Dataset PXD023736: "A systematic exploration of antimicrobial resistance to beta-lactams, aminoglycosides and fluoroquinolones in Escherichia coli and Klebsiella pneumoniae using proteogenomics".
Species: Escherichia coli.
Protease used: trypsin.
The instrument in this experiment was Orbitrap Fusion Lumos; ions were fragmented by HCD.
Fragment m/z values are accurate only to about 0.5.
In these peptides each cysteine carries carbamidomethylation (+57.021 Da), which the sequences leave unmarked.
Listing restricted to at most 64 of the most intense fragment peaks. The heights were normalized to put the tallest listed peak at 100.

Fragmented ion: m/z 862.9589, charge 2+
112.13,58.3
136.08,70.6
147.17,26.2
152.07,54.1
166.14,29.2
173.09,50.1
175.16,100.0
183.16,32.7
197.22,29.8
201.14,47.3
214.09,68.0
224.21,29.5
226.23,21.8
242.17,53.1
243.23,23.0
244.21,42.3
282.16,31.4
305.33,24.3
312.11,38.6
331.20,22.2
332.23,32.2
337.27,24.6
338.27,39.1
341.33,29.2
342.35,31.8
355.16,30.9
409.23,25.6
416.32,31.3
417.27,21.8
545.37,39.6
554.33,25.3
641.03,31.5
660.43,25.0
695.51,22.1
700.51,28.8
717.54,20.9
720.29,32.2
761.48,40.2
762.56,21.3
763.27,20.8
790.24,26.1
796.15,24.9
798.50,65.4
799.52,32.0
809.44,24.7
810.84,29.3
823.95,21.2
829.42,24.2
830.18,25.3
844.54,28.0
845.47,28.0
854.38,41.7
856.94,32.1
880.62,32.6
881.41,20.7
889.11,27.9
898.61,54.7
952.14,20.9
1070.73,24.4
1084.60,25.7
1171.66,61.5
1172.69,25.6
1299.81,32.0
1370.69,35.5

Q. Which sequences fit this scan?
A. QLIAQSWHTDEIRK
Confidence: 0.99

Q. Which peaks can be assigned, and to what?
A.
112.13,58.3 [?]
136.08,70.6 [?]
147.17,26.2 [y1]
152.07,54.1 [?]
166.14,29.2 [?]
173.09,50.1 [?]
175.16,100.0 [?]
183.16,32.7 [?]
197.22,29.8 [?]
201.14,47.3 [?]
214.09,68.0 [a2]
224.21,29.5 [b2-H2O]
226.23,21.8 [?]
242.17,53.1 [b2]
243.23,23.0 [?]
244.21,42.3 [?]
282.16,31.4 [?]
305.33,24.3 [?]
312.11,38.6 [?]
331.20,22.2 [?]
332.23,32.2 [?]
337.27,24.6 [b3-H2O]
338.27,39.1 [b3-NH3]
341.33,29.2 [?]
342.35,31.8 [?]
355.16,30.9 [b3]
409.23,25.6 [b4-NH3]
416.32,31.3 [y3]
417.27,21.8 [?]
545.37,39.6 [y4]
554.33,25.3 [b5]
641.03,31.5 [?]
660.43,25.0 [y5]
695.51,22.1 [?]
700.51,28.8 [?]
717.54,20.9 [?]
720.29,32.2 [?]
761.48,40.2 [y6]
762.56,21.3 [y6 iso1]
763.27,20.8 [?]
790.24,26.1 [b13²⁺ or y13-H2O²⁺]
796.15,24.9 [?]
798.50,65.4 [?]
799.52,32.0 [?]
809.44,24.7 [b7-H2O]
810.84,29.3 [?]
823.95,21.2 [?]
829.42,24.2 [?]
830.18,25.3 [?]
844.54,28.0 [?]
845.47,28.0 [?]
854.38,41.7 [precursor-H2O²⁺]
856.94,32.1 [?]
880.62,32.6 [?]
881.41,20.7 [?]
889.11,27.9 [?]
898.61,54.7 [y7]
952.14,20.9 [?]
1070.73,24.4 [?]
1084.60,25.7 [y8]
1171.66,61.5 [y9]
1172.69,25.6 [y9 iso1]
1299.81,32.0 [y10]
1370.69,35.5 [y11]

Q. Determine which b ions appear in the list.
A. b2, b3 and b5.